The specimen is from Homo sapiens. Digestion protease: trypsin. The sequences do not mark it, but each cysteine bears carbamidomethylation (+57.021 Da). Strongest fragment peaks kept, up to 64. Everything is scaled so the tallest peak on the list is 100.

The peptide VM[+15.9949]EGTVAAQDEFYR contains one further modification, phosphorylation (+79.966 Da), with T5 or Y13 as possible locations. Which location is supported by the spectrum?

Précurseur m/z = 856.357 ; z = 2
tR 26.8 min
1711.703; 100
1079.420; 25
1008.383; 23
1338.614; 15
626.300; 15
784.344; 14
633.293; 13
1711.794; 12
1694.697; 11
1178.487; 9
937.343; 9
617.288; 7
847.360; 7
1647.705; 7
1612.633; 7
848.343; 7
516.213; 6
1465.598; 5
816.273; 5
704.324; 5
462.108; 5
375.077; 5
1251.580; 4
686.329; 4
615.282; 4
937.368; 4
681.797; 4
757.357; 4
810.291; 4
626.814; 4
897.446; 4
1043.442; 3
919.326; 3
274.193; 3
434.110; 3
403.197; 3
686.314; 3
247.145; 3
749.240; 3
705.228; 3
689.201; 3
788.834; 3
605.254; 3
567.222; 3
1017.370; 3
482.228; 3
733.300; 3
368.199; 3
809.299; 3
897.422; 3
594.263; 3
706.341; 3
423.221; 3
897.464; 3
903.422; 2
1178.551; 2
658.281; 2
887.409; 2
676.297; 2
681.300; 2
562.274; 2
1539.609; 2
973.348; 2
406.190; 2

The peptide is VM[+15.9949]EGTVAAQDEFY[+79.9663]R, with the modification on Y13. What is seen for b6+ at 633.293, y7+ at 1008.383 and y8+ at 1079.420 fits Y13 and does not fit T5.

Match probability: 0.99
Explained peaks: 1711.703 precursor+, 1079.420 y8+, 1008.383 y7+, 633.293 b6+, 1178.487 y9+, 937.343 y6+, 1612.633 y13+, 516.213 b5-H2O+, 1465.598 y12+, 704.324 b7+, 615.282 b6-H2O+, 757.357 b8-H2O+, 919.326 y6-H2O+, 686.314 b7-H2O+, 733.300 y12++, 903.422 b9+